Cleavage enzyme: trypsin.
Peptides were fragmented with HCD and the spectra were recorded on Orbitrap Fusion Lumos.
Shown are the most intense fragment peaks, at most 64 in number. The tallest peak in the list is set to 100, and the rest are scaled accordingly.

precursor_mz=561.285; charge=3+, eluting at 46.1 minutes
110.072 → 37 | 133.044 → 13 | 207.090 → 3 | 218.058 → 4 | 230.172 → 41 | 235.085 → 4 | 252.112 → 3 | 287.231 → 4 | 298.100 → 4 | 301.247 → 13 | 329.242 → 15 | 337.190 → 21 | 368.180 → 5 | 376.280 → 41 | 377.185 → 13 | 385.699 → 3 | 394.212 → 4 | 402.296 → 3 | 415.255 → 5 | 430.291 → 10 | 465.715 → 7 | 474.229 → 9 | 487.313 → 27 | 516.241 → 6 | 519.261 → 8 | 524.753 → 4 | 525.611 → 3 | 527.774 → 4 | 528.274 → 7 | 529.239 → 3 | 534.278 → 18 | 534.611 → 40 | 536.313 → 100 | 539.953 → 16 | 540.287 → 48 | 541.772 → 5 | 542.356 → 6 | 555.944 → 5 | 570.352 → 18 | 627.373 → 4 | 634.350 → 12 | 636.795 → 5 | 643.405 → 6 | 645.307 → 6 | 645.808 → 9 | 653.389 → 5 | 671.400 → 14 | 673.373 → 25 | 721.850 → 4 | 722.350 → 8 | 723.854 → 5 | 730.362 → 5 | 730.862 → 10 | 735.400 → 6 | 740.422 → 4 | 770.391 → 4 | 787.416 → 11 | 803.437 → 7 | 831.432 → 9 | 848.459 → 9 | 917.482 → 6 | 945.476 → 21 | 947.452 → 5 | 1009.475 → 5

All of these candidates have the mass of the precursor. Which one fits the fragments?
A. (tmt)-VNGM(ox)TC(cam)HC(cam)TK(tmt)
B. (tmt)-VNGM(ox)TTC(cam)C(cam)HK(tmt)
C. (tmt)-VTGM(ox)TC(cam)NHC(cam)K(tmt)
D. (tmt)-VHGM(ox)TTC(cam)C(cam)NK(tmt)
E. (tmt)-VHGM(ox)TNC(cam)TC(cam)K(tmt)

Option: C; peptide: (tmt)-VTGM(ox)TC(cam)NHC(cam)K(tmt).

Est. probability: 99%
Peak labels:
110.07,immonium H
133.04,immonium C(cam)
230.17,cleaved tag
252.11,internal-NH
298.10,internal-HC(cam)
301.25,a1
329.24,b1
337.19,y3++
376.28,y1
385.70,y4-NH3++
394.21,y4++
402.30,a2
430.29,b2
465.72,y5-NH3++
474.23,y5++
487.31,b3
516.24,y6-NH3++
524.75,y6++
536.31,y2
539.95,prec-CH4SO+++
570.35,b4-CH4SO
634.35,b4
671.40,b5-CH4SO
673.37,y3
735.40,b5
770.39,y4-NH3
787.42,y4
831.43,b6-CH4SO
945.48,b7-CH4SO
947.45,y5
1009.48,b7